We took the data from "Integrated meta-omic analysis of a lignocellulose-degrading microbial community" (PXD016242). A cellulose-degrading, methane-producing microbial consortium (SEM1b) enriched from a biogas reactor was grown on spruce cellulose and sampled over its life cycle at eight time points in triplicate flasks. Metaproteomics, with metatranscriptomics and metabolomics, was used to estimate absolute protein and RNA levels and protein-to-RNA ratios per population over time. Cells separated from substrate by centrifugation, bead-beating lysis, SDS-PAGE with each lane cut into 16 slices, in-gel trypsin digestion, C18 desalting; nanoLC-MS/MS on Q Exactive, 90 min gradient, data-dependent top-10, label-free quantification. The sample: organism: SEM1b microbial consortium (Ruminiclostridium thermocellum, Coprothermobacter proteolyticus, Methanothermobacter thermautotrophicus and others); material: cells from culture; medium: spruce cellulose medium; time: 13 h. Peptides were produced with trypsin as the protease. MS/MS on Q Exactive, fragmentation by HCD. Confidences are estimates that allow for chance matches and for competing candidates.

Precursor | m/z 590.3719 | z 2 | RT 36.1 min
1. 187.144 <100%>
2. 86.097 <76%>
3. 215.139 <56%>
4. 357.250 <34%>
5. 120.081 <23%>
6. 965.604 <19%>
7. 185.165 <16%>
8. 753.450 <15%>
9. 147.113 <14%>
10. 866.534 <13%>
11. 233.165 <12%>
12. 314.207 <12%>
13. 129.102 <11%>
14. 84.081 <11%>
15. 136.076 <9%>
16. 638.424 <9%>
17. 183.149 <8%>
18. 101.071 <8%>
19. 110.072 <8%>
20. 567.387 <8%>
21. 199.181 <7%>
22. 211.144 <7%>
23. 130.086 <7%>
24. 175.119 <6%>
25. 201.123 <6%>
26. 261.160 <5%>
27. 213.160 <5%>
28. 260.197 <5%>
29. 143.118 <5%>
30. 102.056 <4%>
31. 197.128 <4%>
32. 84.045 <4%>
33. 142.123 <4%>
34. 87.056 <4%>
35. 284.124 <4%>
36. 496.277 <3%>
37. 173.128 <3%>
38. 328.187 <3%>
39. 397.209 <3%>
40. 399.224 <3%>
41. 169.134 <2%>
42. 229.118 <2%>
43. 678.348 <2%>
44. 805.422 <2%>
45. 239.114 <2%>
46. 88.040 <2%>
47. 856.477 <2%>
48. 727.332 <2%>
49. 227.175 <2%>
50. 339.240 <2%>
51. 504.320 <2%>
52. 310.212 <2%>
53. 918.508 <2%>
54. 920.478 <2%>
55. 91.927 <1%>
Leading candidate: TIVIDAPIPIK (secure, 99%)
Modified residues: none; Calculated monoisotopic mass: 1178.7275 Da; Precursor mass error: +1.5 ppm; Observed mass: 1178.729 Da; Residues whose order the peaks leave open: T1-I2, P7-I8
Peak annotations: Imm-K-NH3 (84.081); Imm-L/I (86.097); Imm-D (88.040); y1-H2O+ (129.102); y1-NH3+ (130.086); y1+ (147.113); int PI-CO (183.149); int IV-CO (185.165); a2+ (187.144); b2-H2O+ (197.128); int ID-CO (201.123); int PI (211.144); int IV (213.160); b2+ (215.139); int ID (229.118); y2+ (260.197); int DAP (284.124); b3+ (314.207); int VID (328.187); y3-H2O+ (339.240); y3+ (357.250); int IDAP (397.209); int VIDA (399.224); y5+ (567.387); y6+ (638.424); y7+ (753.450); y8+ (866.534); y9+ (965.604)